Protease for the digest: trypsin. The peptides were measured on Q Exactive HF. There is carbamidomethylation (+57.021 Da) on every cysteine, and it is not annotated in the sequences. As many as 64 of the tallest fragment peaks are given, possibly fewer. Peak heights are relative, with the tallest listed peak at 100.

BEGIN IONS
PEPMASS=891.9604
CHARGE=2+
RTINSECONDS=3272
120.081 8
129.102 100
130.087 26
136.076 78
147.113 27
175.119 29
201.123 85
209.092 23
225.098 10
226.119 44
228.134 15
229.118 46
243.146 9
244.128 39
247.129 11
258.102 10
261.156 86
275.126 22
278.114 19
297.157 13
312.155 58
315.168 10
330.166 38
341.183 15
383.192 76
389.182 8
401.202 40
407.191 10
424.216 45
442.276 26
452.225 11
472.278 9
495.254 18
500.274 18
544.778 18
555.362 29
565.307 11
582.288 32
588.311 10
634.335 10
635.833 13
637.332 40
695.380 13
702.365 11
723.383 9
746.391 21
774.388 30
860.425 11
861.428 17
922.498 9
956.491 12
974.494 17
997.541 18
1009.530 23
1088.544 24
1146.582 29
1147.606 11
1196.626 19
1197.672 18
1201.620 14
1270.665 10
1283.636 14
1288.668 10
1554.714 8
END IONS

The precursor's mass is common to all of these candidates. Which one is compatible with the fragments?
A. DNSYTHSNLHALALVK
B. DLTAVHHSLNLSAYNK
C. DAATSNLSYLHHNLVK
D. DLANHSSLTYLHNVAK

B, i.e. DLTAVHHSLNLSAYNK. Compare the matched b and y ions: 1 for A, 22 for B, 1 for C and 2 for D.

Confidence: 99%
Annotation: 129.102: y1-H2O; 130.087: y1-NH3; 136.076: imm. Y; 147.113: y1; 201.123: a2; 225.098: internal HS; 228.134: internal LN; 229.118: b2; 243.146: y2-H2O; 244.128: y2-NH3; 247.129: internal HH-CO; 261.156: y2; 275.126: internal HH; 278.114: internal YN; 297.157: internal SLN-H2O; 312.155: b3-H2O; 315.168: internal SLN; 330.166: b3; 383.192: b4-H2O; 401.202: b4; 407.191: y3-NH3; 424.216: y3; 452.225: internal HSLN; 472.278: a5; 495.254: y4; 500.274: b5; 544.778: b10++; 582.288: y5; 635.833: b12-H2O++; 637.332: b6; 695.380: y6; 746.391: a7; 774.388: b7; 861.428: b8; 922.498: y8; 956.491: b9-H2O; 974.494: b9; 1009.530: y9; 1088.544: b10; 1146.582: y10; 1201.620: b11; 1270.665: b12-H2O; 1283.636: y11; 1288.668: b12